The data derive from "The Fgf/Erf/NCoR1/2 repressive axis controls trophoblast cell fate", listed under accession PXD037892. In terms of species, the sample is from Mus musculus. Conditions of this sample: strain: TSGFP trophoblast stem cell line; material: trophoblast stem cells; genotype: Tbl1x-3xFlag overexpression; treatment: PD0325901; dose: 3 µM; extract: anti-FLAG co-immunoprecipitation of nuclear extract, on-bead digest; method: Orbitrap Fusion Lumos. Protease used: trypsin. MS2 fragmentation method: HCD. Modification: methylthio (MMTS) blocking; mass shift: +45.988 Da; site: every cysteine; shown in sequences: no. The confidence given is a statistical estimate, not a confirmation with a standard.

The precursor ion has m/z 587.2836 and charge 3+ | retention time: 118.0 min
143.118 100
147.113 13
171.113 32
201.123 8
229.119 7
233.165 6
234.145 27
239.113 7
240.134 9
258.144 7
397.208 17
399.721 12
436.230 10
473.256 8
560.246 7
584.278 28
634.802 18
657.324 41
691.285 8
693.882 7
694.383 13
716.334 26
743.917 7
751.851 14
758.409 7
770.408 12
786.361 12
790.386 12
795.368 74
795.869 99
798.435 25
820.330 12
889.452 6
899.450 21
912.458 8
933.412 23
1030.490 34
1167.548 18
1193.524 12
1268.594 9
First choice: GLSAYTHMELPYYSK
Confidence: 0.99
Chemical formula: C81H118N18O24S
Theoretical neutral mass: 1758.8287 Da
Error: +0.1 ppm
Intensity explained: 77%
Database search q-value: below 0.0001
Order taken from the database: G1-L2, P11-Y12
Fragment assignments: {"y1+": 147.113, "y2+": 234.145, "y3+": 397.208, "y5+": 657.324, "y6+": 770.408, "y7+": 899.450, "y8+": 1030.490, "y9+": 1167.548, "y9++": 584.278, "y10+": 1268.594, "y10++": 634.802, "y11++": 716.334, "y12++": 751.851, "y13++": 795.368, "b2+": 171.113, "b3+": 258.144, "y13-H2O++": 786.361, "b3-H2O+": 240.134, "a2+": 143.118, "int(LS)": 201.123, "int(TH)": 239.113, "y13++ isotope": 795.869}